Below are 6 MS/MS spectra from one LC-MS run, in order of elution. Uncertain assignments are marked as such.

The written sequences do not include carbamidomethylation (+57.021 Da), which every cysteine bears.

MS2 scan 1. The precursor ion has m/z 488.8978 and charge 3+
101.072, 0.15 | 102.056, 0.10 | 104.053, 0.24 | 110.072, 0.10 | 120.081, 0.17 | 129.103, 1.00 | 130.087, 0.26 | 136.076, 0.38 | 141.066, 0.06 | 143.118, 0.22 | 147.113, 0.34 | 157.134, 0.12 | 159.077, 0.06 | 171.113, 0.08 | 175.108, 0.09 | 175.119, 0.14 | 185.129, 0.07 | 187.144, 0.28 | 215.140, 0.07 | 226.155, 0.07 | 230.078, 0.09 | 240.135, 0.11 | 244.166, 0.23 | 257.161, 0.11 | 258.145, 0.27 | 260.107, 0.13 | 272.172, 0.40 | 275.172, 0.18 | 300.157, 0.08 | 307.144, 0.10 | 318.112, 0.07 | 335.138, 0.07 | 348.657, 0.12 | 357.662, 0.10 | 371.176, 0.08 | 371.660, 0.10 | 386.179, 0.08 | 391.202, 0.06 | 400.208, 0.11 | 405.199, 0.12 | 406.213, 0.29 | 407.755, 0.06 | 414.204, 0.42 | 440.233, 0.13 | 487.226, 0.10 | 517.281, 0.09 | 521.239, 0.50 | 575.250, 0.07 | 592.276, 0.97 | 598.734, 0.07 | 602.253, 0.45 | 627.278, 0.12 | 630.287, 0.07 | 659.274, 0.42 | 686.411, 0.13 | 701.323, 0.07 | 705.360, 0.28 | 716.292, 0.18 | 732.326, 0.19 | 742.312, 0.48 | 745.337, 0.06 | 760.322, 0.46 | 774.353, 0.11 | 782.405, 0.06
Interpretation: no reliable match
Precursor neutral mass: 1463.672 Da

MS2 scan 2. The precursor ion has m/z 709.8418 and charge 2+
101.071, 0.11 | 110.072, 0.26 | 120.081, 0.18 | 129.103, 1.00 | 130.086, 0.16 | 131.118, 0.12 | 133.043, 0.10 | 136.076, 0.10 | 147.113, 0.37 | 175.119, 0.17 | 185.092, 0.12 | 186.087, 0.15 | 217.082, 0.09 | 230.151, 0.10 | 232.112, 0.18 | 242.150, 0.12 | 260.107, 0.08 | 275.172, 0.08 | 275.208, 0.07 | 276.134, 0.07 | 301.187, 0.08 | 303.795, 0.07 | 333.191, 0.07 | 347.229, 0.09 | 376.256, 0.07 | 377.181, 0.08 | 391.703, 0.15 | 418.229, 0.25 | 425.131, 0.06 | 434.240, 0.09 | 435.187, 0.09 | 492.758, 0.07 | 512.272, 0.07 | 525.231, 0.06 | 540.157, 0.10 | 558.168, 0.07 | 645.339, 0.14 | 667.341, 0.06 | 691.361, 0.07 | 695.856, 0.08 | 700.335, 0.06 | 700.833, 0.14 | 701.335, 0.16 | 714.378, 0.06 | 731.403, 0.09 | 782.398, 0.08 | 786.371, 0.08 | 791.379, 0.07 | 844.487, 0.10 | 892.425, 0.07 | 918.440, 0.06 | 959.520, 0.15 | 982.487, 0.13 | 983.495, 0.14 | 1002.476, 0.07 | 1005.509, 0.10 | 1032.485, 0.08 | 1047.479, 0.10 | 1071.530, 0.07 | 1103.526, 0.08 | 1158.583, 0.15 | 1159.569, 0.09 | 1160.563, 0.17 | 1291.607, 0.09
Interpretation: QDDTDLQQQSLK - highly likely
Chemical formula: C57H95N17O25; Theoretical neutral mass: 1417.6685 Da; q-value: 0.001; Precursor neutral mass: 1417.669 Da
Assignments:
101.071, 0.11 = a1 | 110.072, 0.26 = n/a | 120.081, 0.18 = n/a | 129.103, 1.00 = y1-H2O | 130.086, 0.16 = y1-NH3 | 131.118, 0.12 = n/a | 133.043, 0.10 = n/a | 136.076, 0.10 = n/a | 147.113, 0.37 = y1 | 175.119, 0.17 = n/a | 185.092, 0.12 = n/a | 186.087, 0.15 = n/a | 217.082, 0.09 = n/a | 230.151, 0.10 = n/a | 232.112, 0.18 = n/a | 242.150, 0.12 = n/a | 260.107, 0.08 = n/a | 275.172, 0.08 = n/a | 275.208, 0.07 = n/a | 276.134, 0.07 = n/a | 301.187, 0.08 = n/a | 303.795, 0.07 = n/a | 333.191, 0.07 = n/a | 347.229, 0.09 = y3 | 376.256, 0.07 = n/a | 377.181, 0.08 = n/a | 391.703, 0.15 = n/a | 418.229, 0.25 = n/a | 425.131, 0.06 = n/a | 434.240, 0.09 = n/a | 435.187, 0.09 = n/a | 492.758, 0.07 = n/a | 512.272, 0.07 = n/a | 525.231, 0.06 = n/a | 540.157, 0.10 = n/a | 558.168, 0.07 = b5-NH3 | 645.339, 0.14 = n/a | 667.341, 0.06 = n/a | 691.361, 0.07 = n/a | 695.856, 0.08 = n/a | 700.335, 0.06 = n/a | 700.833, 0.14 = precursor-H2O++ | 701.335, 0.16 = precursor-NH3++ | 714.378, 0.06 = y6-NH3 | 731.403, 0.09 = y6 | 782.398, 0.08 = n/a | 786.371, 0.08 = n/a | 791.379, 0.07 = n/a | 844.487, 0.10 = y7 | 892.425, 0.07 = n/a | 918.440, 0.06 = n/a | 959.520, 0.15 = y8 | 982.487, 0.13 = n/a | 983.495, 0.14 = n/a | 1002.476, 0.07 = n/a | 1005.509, 0.10 = n/a | 1032.485, 0.08 = n/a | 1047.479, 0.10 = n/a | 1071.530, 0.07 = n/a | 1103.526, 0.08 = n/a | 1158.583, 0.15 = y10-NH3 | 1159.569, 0.09 = n/a | 1160.563, 0.17 = n/a | 1291.607, 0.09 = n/a

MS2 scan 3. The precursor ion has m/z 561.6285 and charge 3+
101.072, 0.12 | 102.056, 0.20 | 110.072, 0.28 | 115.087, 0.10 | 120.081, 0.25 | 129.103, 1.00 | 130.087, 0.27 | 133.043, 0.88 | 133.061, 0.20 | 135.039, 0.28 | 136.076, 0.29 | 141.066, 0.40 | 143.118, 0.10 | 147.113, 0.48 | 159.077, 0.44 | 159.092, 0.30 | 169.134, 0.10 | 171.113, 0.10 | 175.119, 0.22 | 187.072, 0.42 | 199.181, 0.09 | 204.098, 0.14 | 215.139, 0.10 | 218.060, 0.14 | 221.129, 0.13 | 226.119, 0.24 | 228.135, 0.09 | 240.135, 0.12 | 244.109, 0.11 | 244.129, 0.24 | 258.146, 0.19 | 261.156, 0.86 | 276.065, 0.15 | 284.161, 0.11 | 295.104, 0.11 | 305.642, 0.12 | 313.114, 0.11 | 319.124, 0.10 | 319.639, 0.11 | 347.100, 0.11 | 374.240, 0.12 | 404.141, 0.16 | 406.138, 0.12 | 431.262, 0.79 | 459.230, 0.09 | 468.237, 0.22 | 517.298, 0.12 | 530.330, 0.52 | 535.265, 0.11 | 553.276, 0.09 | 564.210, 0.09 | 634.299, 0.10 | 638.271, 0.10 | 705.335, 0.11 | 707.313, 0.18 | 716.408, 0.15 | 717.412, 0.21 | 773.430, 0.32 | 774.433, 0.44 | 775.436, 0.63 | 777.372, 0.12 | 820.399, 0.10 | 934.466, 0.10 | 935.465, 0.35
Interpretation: KDCPHVESLVAGIEK isolated at M+1 - more likely than not
Precursor neutral mass: 1681.864 Da (M+1 peak)
Assignments:
101.072, 0.12 = n/a | 102.056, 0.20 = imm E | 110.072, 0.28 = imm H | 115.087, 0.10 = n/a | 120.081, 0.25 = n/a | 129.103, 1.00 = y1-H2O | 130.087, 0.27 = y1-NH3 | 133.043, 0.88 = imm C(cam) | 133.061, 0.20 = n/a | 135.039, 0.28 = n/a | 136.076, 0.29 = n/a | 141.066, 0.40 = n/a | 143.118, 0.10 = n/a | 147.113, 0.48 = y1 | 159.077, 0.44 = n/a | 159.092, 0.30 = n/a | 169.134, 0.10 = n/a | 171.113, 0.10 = n/a | 175.119, 0.22 = n/a | 187.072, 0.42 = n/a | 199.181, 0.09 = n/a | 204.098, 0.14 = n/a | 215.139, 0.10 = n/a | 218.060, 0.14 = n/a | 221.129, 0.13 = n/a | 226.119, 0.24 = b2-H2O | 228.135, 0.09 = n/a | 240.135, 0.12 = n/a | 244.109, 0.11 = n/a | 244.129, 0.24 = b2 | 258.146, 0.19 = y2-H2O | 261.156, 0.86 = n/a | 276.065, 0.15 = n/a | 284.161, 0.11 = n/a | 295.104, 0.11 = n/a | 305.642, 0.12 = n/a | 313.114, 0.11 = n/a | 319.124, 0.10 = n/a | 319.639, 0.11 = b5++ | 347.100, 0.11 = n/a | 374.240, 0.12 = n/a | 404.141, 0.16 = n/a | 406.138, 0.12 = n/a | 431.262, 0.79 = n/a | 459.230, 0.09 = n/a | 468.237, 0.22 = n/a | 517.298, 0.12 = y5 | 530.330, 0.52 = n/a | 535.265, 0.11 = n/a | 553.276, 0.09 = n/a | 564.210, 0.09 = n/a | 634.299, 0.10 = n/a | 638.271, 0.10 = b5 | 705.335, 0.11 = n/a | 707.313, 0.18 = n/a | 716.408, 0.15 = n/a | 717.412, 0.21 = n/a | 773.430, 0.32 = n/a | 774.433, 0.44 = n/a | 775.436, 0.63 = n/a | 777.372, 0.12 = n/a | 820.399, 0.10 = n/a | 934.466, 0.10 = n/a | 935.465, 0.35 = n/a

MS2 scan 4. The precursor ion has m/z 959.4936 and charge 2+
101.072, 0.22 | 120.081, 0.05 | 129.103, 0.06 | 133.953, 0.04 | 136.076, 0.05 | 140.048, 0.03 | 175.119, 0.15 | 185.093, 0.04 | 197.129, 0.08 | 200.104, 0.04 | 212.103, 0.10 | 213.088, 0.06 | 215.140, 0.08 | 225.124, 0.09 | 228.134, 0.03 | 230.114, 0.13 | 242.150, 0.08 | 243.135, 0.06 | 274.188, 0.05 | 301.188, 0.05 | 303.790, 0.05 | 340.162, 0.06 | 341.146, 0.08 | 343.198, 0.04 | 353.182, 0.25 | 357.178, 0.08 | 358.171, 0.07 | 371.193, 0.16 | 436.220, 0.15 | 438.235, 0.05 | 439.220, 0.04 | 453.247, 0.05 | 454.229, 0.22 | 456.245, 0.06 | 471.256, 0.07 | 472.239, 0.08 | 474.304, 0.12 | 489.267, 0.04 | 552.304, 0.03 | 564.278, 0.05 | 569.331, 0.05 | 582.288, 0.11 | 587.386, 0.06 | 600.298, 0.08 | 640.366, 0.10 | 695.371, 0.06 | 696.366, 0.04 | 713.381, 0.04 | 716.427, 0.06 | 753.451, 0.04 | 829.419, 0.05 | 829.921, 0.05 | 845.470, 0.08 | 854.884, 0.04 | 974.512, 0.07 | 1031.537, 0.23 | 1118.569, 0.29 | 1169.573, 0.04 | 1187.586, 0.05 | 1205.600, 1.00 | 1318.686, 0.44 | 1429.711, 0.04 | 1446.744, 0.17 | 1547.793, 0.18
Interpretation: not identified
Precursor neutral mass: 1916.973 Da

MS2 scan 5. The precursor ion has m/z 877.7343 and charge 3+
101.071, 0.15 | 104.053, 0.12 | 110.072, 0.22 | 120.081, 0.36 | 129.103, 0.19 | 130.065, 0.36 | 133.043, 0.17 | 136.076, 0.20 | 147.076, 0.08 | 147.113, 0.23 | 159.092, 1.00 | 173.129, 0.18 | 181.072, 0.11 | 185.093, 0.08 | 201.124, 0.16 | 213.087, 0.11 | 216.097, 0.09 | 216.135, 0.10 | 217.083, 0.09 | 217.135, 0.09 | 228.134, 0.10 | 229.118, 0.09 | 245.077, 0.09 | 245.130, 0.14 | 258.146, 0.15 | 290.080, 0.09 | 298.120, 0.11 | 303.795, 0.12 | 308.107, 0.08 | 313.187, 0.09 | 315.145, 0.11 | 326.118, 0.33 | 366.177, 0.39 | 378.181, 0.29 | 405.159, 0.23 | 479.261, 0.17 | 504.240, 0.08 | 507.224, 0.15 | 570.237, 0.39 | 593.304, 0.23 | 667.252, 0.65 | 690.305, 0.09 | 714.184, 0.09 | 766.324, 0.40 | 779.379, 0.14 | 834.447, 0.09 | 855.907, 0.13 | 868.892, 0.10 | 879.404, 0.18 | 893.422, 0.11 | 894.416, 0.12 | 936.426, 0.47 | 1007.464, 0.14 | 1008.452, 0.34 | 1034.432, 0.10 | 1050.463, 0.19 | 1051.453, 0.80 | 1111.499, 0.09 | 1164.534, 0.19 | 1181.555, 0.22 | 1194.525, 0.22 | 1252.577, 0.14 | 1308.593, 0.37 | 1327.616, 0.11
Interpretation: DLHLDWNNWQGSLDGLVCECAK isolated at M+1 - almost certain
Chemical formula: C113H168N32O37S2; Theoretical neutral mass: 2629.1690 Da; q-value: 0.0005; Precursor neutral mass: 2630.181 Da (M+1 peak)
Assignments:
101.071, 0.15 = imm Q | 104.053, 0.12 = n/a | 110.072, 0.22 = imm H | 120.081, 0.36 = n/a | 129.103, 0.19 = y1-H2O | 130.065, 0.36 = n/a | 133.043, 0.17 = imm C(cam) | 136.076, 0.20 = n/a | 147.076, 0.08 = n/a | 147.113, 0.23 = y1 | 159.092, 1.00 = imm W | 173.129, 0.18 = n/a | 181.072, 0.11 = n/a | 185.093, 0.08 = n/a | 201.124, 0.16 = a2 | 213.087, 0.11 = n/a | 216.097, 0.09 = n/a | 216.135, 0.10 = n/a | 217.083, 0.09 = n/a | 217.135, 0.09 = n/a | 228.134, 0.10 = n/a | 229.118, 0.09 = b2 | 245.077, 0.09 = n/a | 245.130, 0.14 = n/a | 258.146, 0.15 = int(GSL) | 290.080, 0.09 = int(CE) | 298.120, 0.11 = n/a | 303.795, 0.12 = n/a | 308.107, 0.08 = n/a | 313.187, 0.09 = n/a | 315.145, 0.11 = int(WQ) | 326.118, 0.33 = n/a | 366.177, 0.39 = b3 | 378.181, 0.29 = y3 | 405.159, 0.23 = n/a | 479.261, 0.17 = b4 | 504.240, 0.08 = n/a | 507.224, 0.15 = y4 | 570.237, 0.39 = n/a | 593.304, 0.23 = n/a | 667.252, 0.65 = y5 | 690.305, 0.09 = b11++ | 714.184, 0.09 = n/a | 766.324, 0.40 = y6 | 779.379, 0.14 = n/a | 834.447, 0.09 = n/a | 855.907, 0.13 = n/a | 868.892, 0.10 = y15++ | 879.404, 0.18 = y7 | 893.422, 0.11 = n/a | 894.416, 0.12 = b7 | 936.426, 0.47 = y8 | 1007.464, 0.14 = n/a | 1008.452, 0.34 = b8 | 1034.432, 0.10 = y9-NH3 | 1050.463, 0.19 = n/a | 1051.453, 0.80 = y9 | 1111.499, 0.09 = n/a | 1164.534, 0.19 = y10 | 1181.555, 0.22 = n/a | 1194.525, 0.22 = b9 | 1252.577, 0.14 = n/a | 1308.593, 0.37 = y12 | 1327.616, 0.11 = n/a

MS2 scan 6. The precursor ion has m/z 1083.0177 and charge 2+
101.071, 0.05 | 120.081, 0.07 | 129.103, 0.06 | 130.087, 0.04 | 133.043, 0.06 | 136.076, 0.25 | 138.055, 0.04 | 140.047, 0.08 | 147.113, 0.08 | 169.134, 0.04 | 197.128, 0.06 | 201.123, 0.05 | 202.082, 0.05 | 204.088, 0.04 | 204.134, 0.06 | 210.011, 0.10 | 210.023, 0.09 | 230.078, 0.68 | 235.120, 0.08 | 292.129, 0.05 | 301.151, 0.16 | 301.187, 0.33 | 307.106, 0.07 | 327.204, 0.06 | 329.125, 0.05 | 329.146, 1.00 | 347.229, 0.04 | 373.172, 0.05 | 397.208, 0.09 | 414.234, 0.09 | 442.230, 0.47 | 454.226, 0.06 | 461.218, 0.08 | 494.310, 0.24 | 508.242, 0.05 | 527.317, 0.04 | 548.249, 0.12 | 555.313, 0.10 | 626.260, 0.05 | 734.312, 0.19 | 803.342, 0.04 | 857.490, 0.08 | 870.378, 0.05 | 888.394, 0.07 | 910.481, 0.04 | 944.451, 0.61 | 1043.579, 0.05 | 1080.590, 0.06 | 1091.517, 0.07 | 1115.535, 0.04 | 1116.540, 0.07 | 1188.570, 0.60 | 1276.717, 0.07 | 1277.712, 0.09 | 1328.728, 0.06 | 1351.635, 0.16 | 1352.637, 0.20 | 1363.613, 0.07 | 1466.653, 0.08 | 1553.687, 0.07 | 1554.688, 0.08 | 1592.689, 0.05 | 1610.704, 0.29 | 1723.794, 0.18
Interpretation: no peptide assigned
Precursor neutral mass: 2164.021 Da

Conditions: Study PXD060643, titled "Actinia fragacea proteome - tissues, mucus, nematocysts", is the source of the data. The sample analysed here came from Actinia fragacea. Conditions of this sample: extract: SDT buffer protein extract, trypsin digest. Proteins were subjected to digestion with trypsin. Which instrument and fragmentation? Q Exactive HF and HCD.